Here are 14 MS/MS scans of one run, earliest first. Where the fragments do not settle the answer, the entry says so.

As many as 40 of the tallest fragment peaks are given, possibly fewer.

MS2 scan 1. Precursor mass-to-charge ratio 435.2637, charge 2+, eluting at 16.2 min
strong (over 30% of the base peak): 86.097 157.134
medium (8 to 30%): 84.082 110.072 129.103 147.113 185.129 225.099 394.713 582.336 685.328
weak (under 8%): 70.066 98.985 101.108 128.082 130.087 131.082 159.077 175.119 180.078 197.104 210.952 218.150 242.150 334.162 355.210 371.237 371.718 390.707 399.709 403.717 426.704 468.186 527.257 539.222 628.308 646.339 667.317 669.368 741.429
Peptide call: KPQAAGVAK
Estimated probability: 65%
Could also be: none in contention
Marked peaks:
- 147.113: y1
- 218.150: y2
- 741.429: y8
- 129.103: y1-H2O
- 130.087: y1-NH3
- 101.108: a1
- 70.066: Imm-P
- 84.082: Imm-K-NH3

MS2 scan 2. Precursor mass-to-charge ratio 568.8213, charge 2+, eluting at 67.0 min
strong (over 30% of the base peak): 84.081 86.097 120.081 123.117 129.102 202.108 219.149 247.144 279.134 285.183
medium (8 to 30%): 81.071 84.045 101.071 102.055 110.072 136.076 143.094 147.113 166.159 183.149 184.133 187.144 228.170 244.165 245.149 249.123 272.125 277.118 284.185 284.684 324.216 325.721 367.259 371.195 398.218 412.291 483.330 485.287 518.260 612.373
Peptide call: VFEAAVKIPY
Estimated probability: 25%
Could also be: none in contention
Marked peaks:
- 279.134: y2
- 247.144: b2
- 518.260: b5
- 219.149: a2
- 272.125: int. EAA
- 371.195: int. EAAV
- 412.291: int. AVKI
- 84.045: Imm-E-H2O
- 84.081: Imm-K-NH3
- 86.097: Imm-L/I
- 102.055: Imm-E
- 120.081: Imm-F
- 136.076: Imm-Y

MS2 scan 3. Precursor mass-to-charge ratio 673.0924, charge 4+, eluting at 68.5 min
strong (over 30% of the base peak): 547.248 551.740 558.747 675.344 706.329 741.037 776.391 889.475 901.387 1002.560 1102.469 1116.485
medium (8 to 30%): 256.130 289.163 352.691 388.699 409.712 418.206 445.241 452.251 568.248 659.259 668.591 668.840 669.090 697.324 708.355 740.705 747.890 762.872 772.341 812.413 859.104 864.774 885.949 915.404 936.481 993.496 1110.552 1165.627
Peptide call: PGTITPHNTFESELYILTKEEGGR
Estimated probability: 99%
Could also be: none in contention
Marked peaks:
- 289.163: y3
- 418.206: y4
- 547.248: y5
- 675.344: y6
- 776.391: y7
- 388.699: y7^2
- 889.475: y8
- 445.241: y8^2
- 1002.560: y9
- 1165.627: y10
- 747.890: y13^2
- 812.413: y14^2
- 885.949: y15^2
- 936.481: y16^2
- 993.496: y17^2
- 708.355: y18^3
- 1110.552: y19^2
- 740.705: y19^3
- 864.774: y23^3
- 256.130: b3
- 352.691: b7^2
- 409.712: b8^2
- 706.329: b13^2
- 762.872: b14^2
- 452.251: b5-H2O
- 697.324: b13-H2O^2
- 668.591: prec-H2O^4
- 668.840: prec-NH3^4
- 669.090: prec-NH3^4 13C
- 741.037: y19^3 13C

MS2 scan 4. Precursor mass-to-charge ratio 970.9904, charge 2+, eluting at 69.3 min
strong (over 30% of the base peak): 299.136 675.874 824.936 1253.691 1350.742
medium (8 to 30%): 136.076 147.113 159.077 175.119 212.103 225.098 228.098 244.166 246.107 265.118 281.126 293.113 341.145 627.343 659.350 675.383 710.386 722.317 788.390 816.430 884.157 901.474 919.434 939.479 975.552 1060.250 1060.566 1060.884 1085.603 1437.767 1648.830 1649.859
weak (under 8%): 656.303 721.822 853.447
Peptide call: YEPNSPPALALEQQIN[Deamidated]R
Estimated probability: 35%
Could also be: YEPNSPPALALEQ[Deamidated]QINR - 30%; YEPNSPPALALEQQ[Deamidated]INR - 30%
Marked peaks, assuming the first:
- 175.119: y1
- 659.350: y5
- 788.390: y6
- 901.474: y7
- 1085.603: y9
- 1253.691: y11
- 627.343: y11^2
- 1350.742: y12
- 675.874: y12^2
- 1437.767: y13
- 824.936: y15^2
- 293.113: b2
- 710.386: y13-H2O^2
- 816.430: y15-NH3^2
- 265.118: a2
- 212.103: int. PN
- 281.126: int. PNS-H2O
- 299.136: int. PNS
- 341.145: int. EPN
- 136.076: Imm-Y

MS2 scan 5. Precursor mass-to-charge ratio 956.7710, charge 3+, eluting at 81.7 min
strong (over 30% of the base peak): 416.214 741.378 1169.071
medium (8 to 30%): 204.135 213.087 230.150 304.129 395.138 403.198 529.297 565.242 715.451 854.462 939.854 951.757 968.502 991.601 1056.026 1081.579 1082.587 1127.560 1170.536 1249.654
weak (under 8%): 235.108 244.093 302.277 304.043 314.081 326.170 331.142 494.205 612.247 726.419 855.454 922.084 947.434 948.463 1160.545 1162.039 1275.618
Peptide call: AYC[Carbamidomethyl]VASFDDGAEQDAGQLNIPDLPDGK with an M+2 precursor
Estimated probability: 90%
Could also be: none in contention
Marked peaks:
- 204.135: y2
- 416.214: y4
- 529.297: y5
- 741.378: y7
- 854.462: y8
- 968.502: y9
- 1081.579: y10
- 235.108: b2
- 395.138: b3
- 494.205: b4
- 565.242: b5
- 1249.654: y12-NH3
- 213.087: int. PD
- 244.093: int. QD
- 326.170: int. IPD
- 331.142: int. C[Carbamidomethyl]VA
- 1082.587: y10 13C

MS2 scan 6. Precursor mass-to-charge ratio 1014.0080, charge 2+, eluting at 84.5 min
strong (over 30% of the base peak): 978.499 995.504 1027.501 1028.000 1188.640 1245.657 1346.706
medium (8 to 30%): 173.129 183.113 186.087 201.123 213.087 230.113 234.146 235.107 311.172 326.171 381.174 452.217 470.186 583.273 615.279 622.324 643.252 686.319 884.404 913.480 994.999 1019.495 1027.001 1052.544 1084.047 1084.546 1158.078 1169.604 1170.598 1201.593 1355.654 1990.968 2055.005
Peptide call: MSFNSLTGPIPSTFGNLSR with an M+1 precursor
Estimated probability: 60%
Could also be: none in contention
Marked peaks:
- 978.499: y9
- 1188.640: y11
- 1245.657: y12
- 1346.706: y13

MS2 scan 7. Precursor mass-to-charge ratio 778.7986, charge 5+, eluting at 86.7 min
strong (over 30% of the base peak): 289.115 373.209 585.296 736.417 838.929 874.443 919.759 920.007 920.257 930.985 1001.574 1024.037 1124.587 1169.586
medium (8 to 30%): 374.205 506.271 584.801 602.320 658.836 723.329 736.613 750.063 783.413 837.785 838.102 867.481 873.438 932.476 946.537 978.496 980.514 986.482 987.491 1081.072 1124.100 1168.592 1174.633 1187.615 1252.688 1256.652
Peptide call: SSNIN[Deamidated]GKLSYSNLYTSISVLAGHYASYGPKFPVPEK
Estimated probability: 45%
Could also be: SSNINGKLSYSN[Deamidated]LYTSISVLAGHYASYGPKFPVPEK - 10%
Marked peaks, assuming the first:
- 373.209: y3
- 838.929: y15^2
- 874.443: y16^2
- 930.985: y17^2
- 980.514: y18^2
- 1024.037: y19^2
- 1124.100: y21^2
- 1174.633: y22^2
- 783.413: y22^3
- 289.115: b3

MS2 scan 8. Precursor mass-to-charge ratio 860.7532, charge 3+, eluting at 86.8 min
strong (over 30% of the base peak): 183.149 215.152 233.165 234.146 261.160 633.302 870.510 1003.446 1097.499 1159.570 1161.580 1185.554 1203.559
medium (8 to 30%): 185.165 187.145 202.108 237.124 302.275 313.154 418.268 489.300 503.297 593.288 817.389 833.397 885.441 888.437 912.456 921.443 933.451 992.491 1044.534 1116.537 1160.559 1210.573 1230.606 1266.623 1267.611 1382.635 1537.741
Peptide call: FPGM[Oxidation]LAPSADLSFADC[Propionamide]PNGLAAISK
Estimated probability: 85%
Could also be: none in contention
Marked peaks:
- 234.146: y2
- 418.268: y4
- 489.300: y5
- 870.510: y9
- 1044.534: y10
- 1159.570: y11
- 1230.606: y12
- 633.302: b6
- 817.389: b8
- 888.437: b9
- 1003.446: b10
- 1116.537: b11
- 1203.559: b12
- 1185.554: b12-H2O

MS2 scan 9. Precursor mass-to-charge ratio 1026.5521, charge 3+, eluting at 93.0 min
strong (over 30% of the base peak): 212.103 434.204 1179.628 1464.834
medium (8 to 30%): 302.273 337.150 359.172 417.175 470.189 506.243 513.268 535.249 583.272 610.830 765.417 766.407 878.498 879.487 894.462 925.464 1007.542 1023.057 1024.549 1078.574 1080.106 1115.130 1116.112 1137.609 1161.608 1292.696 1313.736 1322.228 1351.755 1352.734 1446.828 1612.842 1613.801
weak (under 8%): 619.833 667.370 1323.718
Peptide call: EGPKTPLSDVITILPPKEEIALEATPNFG with an M+1 precursor
Estimated probability: 90%
Could also be: none in contention
Marked peaks:
- 337.150: y3
- 434.204: y4
- 535.249: y5
- 1612.842: y15
- 513.268: b5
- 925.464: b9
- 1024.549: b10
- 1137.609: b11
- 619.833: b12^2
- 1351.755: b13
- 1464.834: b14
- 1023.057: b19^2
- 1115.130: b21^2
- 1322.228: b25^2
- 417.175: y4-NH3
- 610.830: b12-H2O^2
- 667.370: b13-H2O^2
- 1446.828: b14-H2O
- 1313.736: b25-NH3^2
- 212.103: int. PN
- 359.172: int. PNF

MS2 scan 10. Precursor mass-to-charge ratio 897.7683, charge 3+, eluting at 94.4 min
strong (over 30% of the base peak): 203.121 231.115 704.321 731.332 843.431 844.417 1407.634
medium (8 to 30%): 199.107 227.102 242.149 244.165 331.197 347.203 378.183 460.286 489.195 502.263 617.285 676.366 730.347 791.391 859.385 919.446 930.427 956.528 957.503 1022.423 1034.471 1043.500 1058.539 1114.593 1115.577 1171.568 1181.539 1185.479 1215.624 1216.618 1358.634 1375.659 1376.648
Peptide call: GAIPSVDELM[Oxidation]AAIPEFDQDTDIATR
Estimated probability: 90%
Could also be: none in contention
Marked peaks:
- 347.203: y3
- 460.286: y4
- 676.366: y6
- 791.391: y7
- 919.446: y8
- 1034.471: y9
- 1181.539: y10
- 1407.634: y12
- 704.321: y12^2
- 242.149: b3
- 1171.568: b12
- 489.195: int. PEFD

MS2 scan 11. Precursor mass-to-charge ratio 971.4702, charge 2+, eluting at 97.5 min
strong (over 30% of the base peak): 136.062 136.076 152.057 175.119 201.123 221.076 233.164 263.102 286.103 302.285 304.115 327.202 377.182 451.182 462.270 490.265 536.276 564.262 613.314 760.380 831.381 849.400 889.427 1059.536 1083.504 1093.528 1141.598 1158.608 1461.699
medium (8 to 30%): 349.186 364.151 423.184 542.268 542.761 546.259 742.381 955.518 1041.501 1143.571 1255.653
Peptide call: GVIGYTEEPLVSTDFISD
Estimated probability: 90%
Could also be: none in contention
Marked peaks:
- 221.076: y2
- 1093.528: y10
- 327.202: b4
- 490.265: b5
- 849.400: b8
- 1059.536: b10
- 1158.608: b11
- 1461.699: b14
- 831.381: b8-H2O
- 462.270: a5
- 286.103: int. STD-H2O
- 304.115: int. STD
- 364.151: int. TDF
- 451.182: int. GYTE
- 613.314: int. PLVSTD
- 136.076: Imm-Y

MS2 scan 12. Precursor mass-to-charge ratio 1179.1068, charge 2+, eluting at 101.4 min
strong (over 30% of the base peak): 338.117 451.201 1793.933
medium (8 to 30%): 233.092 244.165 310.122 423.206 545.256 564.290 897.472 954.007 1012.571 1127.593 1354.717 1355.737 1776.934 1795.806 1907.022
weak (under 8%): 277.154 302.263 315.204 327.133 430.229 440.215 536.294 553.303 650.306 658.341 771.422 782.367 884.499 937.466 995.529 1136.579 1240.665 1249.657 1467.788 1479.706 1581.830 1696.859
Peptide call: C[Propionamide]YILPDNLNLDQLLIDDAPK
Estimated probability: 75%
Could also be: none in contention
Marked peaks:
- 244.165: y2
- 315.204: y3
- 430.229: y4
- 545.256: y5
- 658.341: y6
- 771.422: y7
- 884.499: y8
- 1012.571: y9
- 1127.593: y10
- 1240.665: y11
- 1354.717: y12
- 1467.788: y13
- 1581.830: y14
- 1696.859: y15
- 1793.933: y16
- 897.472: y16^2
- 1907.022: y17
- 954.007: y17^2
- 338.117: b2
- 451.201: b3
- 564.290: b4
- 995.529: y9-NH3
- 1776.934: y16-NH3
- 310.122: a2
- 423.206: a3
- 277.154: int. YI
- 327.133: int. PDN
- 440.215: int. LPDN

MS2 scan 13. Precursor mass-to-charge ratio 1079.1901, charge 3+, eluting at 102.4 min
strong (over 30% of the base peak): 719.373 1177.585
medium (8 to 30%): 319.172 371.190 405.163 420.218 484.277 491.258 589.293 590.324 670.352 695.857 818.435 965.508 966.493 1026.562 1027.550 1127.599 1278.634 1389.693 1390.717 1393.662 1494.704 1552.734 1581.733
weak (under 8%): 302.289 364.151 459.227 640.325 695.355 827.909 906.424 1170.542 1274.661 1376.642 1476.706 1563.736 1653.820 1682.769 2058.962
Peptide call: AALDLWKDITFDYTSTDTPDFVEVATGSR with an M+1 precursor
Estimated probability: 99%
Could also be: none in contention
Marked peaks:
- 319.172: y3
- 420.218: y4
- 491.258: y5
- 590.324: y6
- 719.373: y7
- 818.435: y8
- 965.508: y9
- 1177.585: y11
- 589.293: y11^2
- 1278.634: y12
- 1393.662: y13
- 1494.704: y14
- 1581.733: y15
- 1682.769: y16
- 371.190: b4
- 484.277: b5
- 670.352: b6
- 1026.562: b9
- 1127.599: b10
- 1274.661: b11
- 1389.693: b12
- 695.355: b12^2
- 1653.820: b14
- 1376.642: y13-NH3
- 1476.706: y14-H2O
- 1563.736: y15-H2O
- 364.151: int. TFD
- 405.163: int. TSTD
- 695.857: b12^2 13C

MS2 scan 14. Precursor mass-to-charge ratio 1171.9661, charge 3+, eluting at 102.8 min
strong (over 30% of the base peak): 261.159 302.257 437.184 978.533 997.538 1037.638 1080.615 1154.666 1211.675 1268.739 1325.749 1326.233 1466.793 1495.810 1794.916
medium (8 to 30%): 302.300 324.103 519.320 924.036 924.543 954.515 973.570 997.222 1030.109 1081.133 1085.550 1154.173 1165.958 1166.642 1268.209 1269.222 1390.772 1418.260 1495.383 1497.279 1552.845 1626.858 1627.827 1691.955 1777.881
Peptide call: LFFDGPGQDLDFTIVRPGGLTVEPPTGVINVIK with an M+2 precursor
Estimated probability: 85%
Could also be: none in contention
Marked peaks:
- 1037.638: y10
- 519.320: y10^2
- 924.036: y18^2
- 973.570: y19^2
- 1030.109: y20^2
- 1154.173: y22^2
- 1211.675: y23^2
- 1268.209: y24^2
- 1325.749: y25^2
- 1418.260: y27^2
- 1466.793: y28^2
- 1552.845: y30^2
- 261.159: b2
- 1626.858: b31^2
- 924.543: y18^2 13C
- 1154.666: y22^2 13C

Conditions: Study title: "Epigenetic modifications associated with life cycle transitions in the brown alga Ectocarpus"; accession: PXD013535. Sample organism: Ectocarpus siliculosus. Recorded for this sample: strain: Ec32; material: histones from isolated nuclei; extract: acid-extracted histones, SDS-PAGE gel band, protease digest. The peptides come from proteins digested with trypsin. How were the spectra acquired? On Q Exactive HF-X, using HCD.